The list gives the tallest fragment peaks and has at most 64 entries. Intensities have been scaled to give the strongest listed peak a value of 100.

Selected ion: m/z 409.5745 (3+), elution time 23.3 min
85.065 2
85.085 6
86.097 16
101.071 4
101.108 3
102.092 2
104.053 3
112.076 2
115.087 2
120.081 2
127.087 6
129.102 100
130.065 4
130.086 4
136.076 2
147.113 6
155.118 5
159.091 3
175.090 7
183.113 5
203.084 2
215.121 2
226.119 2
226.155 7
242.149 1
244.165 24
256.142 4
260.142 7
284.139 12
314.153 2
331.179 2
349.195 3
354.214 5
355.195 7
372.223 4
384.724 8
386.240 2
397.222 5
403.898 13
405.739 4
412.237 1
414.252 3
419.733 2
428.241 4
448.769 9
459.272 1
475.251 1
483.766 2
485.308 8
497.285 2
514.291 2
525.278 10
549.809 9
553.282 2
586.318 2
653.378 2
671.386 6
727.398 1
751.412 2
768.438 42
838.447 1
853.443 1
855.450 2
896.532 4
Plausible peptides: {"KAMKPWIQPK": "99%"}
Elemental formula: C58H95N15O12S; Theoretical neutral mass: 1225.7005 Da; Share of listed intensity explained: 85%; From protein: Alpha-S2-casein (CSN1S2, P02663); Protein positions: 203-212; Measured neutral mass: 1225.702 Da; Stretches of unproven order: none
Matched peaks: {"y(1)": 147.113, "y(2)": 244.165, "y(3)": 372.223, "y(4)": 485.308, "y(5)": 671.386, "y(6)": 768.438, "y(6)^2+": 384.724, "y(7)": 896.532, "y(7)^2+": 448.769, "y(8)^2+": 514.291, "y(9)^2+": 549.809, "b(3)": 331.179, "b(4)": 459.272, "y(1)-18": 129.102, "y(1)-17": 130.086, "y(2)-18": 226.155, "y(3)-18": 354.214, "y(3)-17": 355.195, "y(6)-17": 751.412, "b(2)-17": 183.113, "b(3)-17": 314.153, "b(7)-17^2+": 419.733, "b(8)-17^2+": 483.766, "a(1)": 101.108, "precursor-17^3+": 403.898, "internal AM-28": 175.090, "internal AM": 203.084, "internal QP": 226.119, "internal IQ": 242.149, "internal PW-28": 256.142, "internal MK": 260.142, "internal PW": 284.139, "internal PWI": 397.222, "internal KPW": 412.237, "internal PWIQ": 525.278, "immonium L/I": 86.097, "immonium Q": 101.071, "immonium M": 104.053, "immonium W": 159.091}

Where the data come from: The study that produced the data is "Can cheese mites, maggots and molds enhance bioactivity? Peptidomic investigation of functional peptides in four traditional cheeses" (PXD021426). The study covers Bos taurus and Ovis aries. The digest was prepared with trypsin. Data were collected on Q Exactive.